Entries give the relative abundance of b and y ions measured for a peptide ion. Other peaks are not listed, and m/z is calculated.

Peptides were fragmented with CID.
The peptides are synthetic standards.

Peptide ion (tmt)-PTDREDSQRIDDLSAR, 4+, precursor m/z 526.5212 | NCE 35
```text
175.119 67 [y1]
246.156 17 [y2]
333.188 83 [y3]
350.203 100 [b4^2+]
414.724 50 [b5^2+]
428.271 83 [b2]
438.892 233 [b9^3+]
446.272 617 [y4]
472.238 417 [b6^2+]
473.259 817 [y8^2+]
514.929 500 [b11^3+]
515.754 733 [b7^2+]
520.929 33 [y13^3+]
537.289 33 [y9^2+]
543.298 350 [b3]
559.271 83 [y14^3+]
561.299 383 [y5]
579.783 50 [b8^2+]
580.805 1000 [y10^2+]
590.966 117 [b13^3+]
592.954 17 [y15^3+]
638.318 200 [y11^2+]
643.655 450 [b15^3+]
657.834 33 [b9^2+]
676.326 133 [y6]
702.839 167 [y12^2+]
789.410 83 [y7]
```

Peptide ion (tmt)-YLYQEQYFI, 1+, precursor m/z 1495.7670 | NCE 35
```text
506.318 100 [b2]
669.381 130 [b3]
797.440 200 [b4]
926.482 400 [b5]
1054.541 650 [b6]
1103.541 10 [y8]
1217.604 1000 [b7]
1364.672 850 [b8]
```

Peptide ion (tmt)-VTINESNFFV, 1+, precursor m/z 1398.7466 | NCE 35
```text
430.286 50 [b2]
543.370 100 [b3]
657.413 140 [b4]
742.341 10 [y6]
786.456 320 [b5]
856.384 10 [y7]
873.488 170 [b6]
969.468 70 [y8]
987.531 490 [b7]
1070.515 10 [y9]
1134.599 1000 [b8]
1281.668 930 [b9]
```

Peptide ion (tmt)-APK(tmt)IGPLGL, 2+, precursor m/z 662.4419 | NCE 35
```text
301.207 310 [b1]
399.260 60 [y4]
434.805 270 [b4^2+]
456.282 70 [y5]
463.315 380 [b5^2+]
511.842 100 [b6^2+]
512.342 200 [y8^2+]
568.384 1000 [b7^2+]
569.366 60 [y6]
596.895 590 [b8^2+]
755.518 120 [b3]
868.602 160 [b4]
925.624 130 [b5]
926.624 40 [y7]
1022.676 90 [b6]
1023.676 1000 [y8]
```